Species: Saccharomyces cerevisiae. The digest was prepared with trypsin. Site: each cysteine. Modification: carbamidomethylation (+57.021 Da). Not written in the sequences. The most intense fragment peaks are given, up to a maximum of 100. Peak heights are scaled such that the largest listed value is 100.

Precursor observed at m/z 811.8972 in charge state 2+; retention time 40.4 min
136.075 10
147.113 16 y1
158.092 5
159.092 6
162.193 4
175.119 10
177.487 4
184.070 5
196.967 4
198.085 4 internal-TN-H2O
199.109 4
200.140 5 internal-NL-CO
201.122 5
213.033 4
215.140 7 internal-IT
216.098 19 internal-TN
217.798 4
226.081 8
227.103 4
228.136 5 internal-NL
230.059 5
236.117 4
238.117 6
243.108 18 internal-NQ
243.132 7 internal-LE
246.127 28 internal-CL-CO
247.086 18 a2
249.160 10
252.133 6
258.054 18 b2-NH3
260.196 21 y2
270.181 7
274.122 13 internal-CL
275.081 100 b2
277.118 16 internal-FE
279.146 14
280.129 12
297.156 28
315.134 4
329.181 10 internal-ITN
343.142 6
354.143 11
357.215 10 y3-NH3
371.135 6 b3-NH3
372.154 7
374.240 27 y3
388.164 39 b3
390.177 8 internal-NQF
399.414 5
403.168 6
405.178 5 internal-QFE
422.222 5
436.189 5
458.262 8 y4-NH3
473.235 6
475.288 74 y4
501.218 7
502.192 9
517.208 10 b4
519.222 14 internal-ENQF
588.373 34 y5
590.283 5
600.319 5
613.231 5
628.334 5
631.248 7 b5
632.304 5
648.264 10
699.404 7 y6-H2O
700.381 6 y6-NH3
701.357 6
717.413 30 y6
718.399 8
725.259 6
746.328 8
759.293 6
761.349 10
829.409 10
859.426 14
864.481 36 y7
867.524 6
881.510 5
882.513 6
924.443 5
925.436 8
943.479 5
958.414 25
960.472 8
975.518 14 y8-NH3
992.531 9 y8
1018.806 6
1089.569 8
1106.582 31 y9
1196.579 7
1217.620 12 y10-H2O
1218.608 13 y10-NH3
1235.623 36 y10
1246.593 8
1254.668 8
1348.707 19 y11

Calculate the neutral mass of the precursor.
Neutral mass: 1621.780 Da; formula: (m/z − 1.00728) × 2.

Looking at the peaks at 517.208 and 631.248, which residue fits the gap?
Observed difference: 114.040. Matching residue: asparagine (N). Residue mass: 114.043.

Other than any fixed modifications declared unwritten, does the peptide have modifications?
No modification to report.

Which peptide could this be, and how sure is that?
#1 NCLENQFEITNLK (confident, 99%)

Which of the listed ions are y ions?
y1, y2, y3, y4, y5, y6, y7, y8, y9, y10 and y11.

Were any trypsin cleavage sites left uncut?
None.